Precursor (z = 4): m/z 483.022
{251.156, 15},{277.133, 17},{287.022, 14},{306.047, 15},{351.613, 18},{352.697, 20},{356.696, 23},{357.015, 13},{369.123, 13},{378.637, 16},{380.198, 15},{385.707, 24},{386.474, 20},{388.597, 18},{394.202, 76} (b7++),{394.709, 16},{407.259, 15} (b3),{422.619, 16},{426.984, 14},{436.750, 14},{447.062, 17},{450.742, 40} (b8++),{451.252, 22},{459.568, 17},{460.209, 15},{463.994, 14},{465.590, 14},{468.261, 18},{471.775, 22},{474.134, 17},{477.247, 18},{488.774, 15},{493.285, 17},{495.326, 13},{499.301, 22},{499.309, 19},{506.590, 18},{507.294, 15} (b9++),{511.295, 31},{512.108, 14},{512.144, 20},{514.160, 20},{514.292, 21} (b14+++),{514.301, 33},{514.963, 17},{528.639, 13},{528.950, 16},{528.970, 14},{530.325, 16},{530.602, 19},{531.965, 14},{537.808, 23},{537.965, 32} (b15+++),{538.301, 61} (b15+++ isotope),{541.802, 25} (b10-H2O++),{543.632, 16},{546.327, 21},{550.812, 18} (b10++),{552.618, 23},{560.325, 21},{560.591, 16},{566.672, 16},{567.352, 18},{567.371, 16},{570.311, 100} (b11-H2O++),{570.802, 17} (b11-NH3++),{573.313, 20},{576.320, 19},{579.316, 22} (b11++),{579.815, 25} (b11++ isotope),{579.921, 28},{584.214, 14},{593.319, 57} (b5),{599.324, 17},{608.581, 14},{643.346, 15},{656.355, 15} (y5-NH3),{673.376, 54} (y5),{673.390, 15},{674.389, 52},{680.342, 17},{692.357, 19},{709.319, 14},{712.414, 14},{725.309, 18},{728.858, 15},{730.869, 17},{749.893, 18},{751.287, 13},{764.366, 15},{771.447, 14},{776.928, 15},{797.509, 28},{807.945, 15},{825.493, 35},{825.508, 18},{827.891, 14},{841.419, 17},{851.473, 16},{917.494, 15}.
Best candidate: RHLADHGLLSGVQRAIW
Confidence in the match: high
Also possible: none close
Chemical formula: C86H137N29O22
Explained intensity: 28%
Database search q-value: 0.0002
Organism: Mus musculus
Order taken from the database: R1-L3, A4-D5, H6-G7, Q13-R14, I16-W17

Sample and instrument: The analysed material came from Mus musculus. Conditions of this sample: material: liver; extract: endogenous peptide extract. The peptides under study were measured in the absence of a protease digestion step. Note that the instrument was timsTOF HT.